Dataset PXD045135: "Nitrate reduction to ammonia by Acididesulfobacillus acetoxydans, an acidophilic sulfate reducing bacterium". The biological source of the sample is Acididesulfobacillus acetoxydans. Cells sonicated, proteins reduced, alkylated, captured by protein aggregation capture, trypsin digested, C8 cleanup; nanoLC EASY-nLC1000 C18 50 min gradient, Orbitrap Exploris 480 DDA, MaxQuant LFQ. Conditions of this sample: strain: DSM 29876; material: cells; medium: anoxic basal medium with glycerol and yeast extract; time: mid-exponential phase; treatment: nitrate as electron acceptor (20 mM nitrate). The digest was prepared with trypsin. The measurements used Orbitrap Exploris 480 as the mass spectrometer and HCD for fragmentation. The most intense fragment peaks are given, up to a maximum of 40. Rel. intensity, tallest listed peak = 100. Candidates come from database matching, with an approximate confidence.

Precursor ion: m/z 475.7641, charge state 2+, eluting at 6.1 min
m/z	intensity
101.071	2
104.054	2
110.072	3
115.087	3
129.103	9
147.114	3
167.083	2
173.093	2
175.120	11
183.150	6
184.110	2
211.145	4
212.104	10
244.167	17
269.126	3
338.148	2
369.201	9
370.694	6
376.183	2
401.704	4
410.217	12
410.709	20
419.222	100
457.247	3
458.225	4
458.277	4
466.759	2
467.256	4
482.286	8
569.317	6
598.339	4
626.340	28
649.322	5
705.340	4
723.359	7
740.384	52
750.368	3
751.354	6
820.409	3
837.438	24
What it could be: {"IPNGSIGHR": 0.99}
PTMs: none | Elemental formula: C40H67N15O12 | Matched intensity: 80% | Protein match: nitrate reductase (quinone) (DEACI_1355, A0A8S0WF62) | Residues: 387-395 | Order taken from the database: G7-H8
Ion assignments:
101.071	2	unassigned
104.054	2	unassigned
110.072	3	imm H
115.087	3	unassigned
129.103	9	unassigned
147.114	3	unassigned
167.083	2	unassigned
173.093	2	unassigned
175.120	11	y1
183.150	6	a2
184.110	2	int PN-CO
211.145	4	b2
212.104	10	int PN
244.167	17	unassigned
269.126	3	int PNG
338.148	2	unassigned
369.201	9	y3
370.694	6	y7(2+)
376.183	2	unassigned
401.704	4	unassigned
410.217	12	y8-H2O(2+)
410.709	20	y8-NH3(2+)
419.222	100	y8(2+)
457.247	3	unassigned
458.225	4	unassigned
458.277	4	unassigned
466.759	2	precursor-H2O(2+)
467.256	4	precursor-NH3(2+)
482.286	8	y4
569.317	6	y5
598.339	4	unassigned
626.340	28	y6
649.322	5	unassigned
705.340	4	unassigned
723.359	7	y7-NH3
740.384	52	y7
750.368	3	unassigned
751.354	6	unassigned
820.409	3	y8-NH3
837.438	24	y8